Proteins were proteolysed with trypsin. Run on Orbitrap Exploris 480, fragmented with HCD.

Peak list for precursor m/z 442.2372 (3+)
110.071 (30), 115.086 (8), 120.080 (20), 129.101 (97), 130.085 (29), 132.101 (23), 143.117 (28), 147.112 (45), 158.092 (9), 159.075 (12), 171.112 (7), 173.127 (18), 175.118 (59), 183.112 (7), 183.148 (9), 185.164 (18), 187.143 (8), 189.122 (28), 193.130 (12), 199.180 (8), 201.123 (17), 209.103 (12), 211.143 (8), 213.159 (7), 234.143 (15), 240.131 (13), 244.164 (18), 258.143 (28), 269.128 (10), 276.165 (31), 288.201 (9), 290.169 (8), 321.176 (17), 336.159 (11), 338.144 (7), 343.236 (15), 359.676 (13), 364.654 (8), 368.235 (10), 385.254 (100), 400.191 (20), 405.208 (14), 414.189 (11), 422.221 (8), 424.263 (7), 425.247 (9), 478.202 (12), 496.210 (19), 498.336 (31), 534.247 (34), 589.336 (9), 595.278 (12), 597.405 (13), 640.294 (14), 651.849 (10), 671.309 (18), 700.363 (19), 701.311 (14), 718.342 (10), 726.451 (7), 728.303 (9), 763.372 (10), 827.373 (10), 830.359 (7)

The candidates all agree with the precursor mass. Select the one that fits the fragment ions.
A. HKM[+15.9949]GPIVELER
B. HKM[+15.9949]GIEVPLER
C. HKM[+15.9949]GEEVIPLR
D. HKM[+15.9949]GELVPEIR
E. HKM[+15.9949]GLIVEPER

Which one? C, HKM[+15.9949]GEEVIPLR.

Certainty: firm
Ion assignments: [(110.071, "imm. H"), (158.092, "y1-NH3"), (175.118, "y1"), (193.130, "y3²⁺"), (288.201, "y2"), (364.654, "b6²⁺"), (385.254, "y3"), (414.189, "b7²⁺"), (498.336, "y4"), (597.405, "y5"), (726.451, "y6"), (728.303, "b6"), (763.372, "b7-CH4SO"), (827.373, "b7")]